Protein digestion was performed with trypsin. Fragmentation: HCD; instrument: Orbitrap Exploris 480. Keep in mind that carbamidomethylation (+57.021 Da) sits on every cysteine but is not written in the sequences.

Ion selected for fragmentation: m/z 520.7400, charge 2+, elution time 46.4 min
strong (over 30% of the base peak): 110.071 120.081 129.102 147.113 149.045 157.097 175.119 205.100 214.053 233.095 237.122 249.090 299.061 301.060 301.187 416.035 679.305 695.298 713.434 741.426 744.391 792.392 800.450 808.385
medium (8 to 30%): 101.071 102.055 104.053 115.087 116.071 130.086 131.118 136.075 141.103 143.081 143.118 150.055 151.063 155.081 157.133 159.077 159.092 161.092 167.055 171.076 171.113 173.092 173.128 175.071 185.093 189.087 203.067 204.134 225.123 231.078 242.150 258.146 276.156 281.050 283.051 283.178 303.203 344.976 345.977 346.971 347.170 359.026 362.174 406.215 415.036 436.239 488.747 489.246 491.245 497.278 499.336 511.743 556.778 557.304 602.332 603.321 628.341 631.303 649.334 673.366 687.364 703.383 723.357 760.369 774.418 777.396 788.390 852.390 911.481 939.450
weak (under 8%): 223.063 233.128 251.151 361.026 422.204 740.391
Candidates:
* TM[Oxidation]LGMSQEK (90%)
* TMLGM[Oxidation]SQEK (5%)
The doubt is over which residue is modified.
PTMs: oxidation on M2; Chemical formula: C41H73N11O16S2; Precursor mass error: -2.3 ppm; Precursor neutral mass: 1039.465 Da; Order not fixed by the main ion series: T1-M2, G4-M5, S6-Q7
Assigned peaks (top candidate): 101.071 [Imm-Q], 102.055 [Imm-E], 104.053 [Imm-M], 129.102 [y1-H2O+], 130.086 [y1-NH3+], 147.113 [y1+], 185.093 [b2-CH4SO+], 231.078 [b2-H2O+], 237.122 [y4-H2O++], 249.090 [b2+], 258.146 [y2-H2O+], 276.156 [y2+], 362.174 [b3+], 491.245 [y4+], 679.305 [y6+], 792.392 [y7+]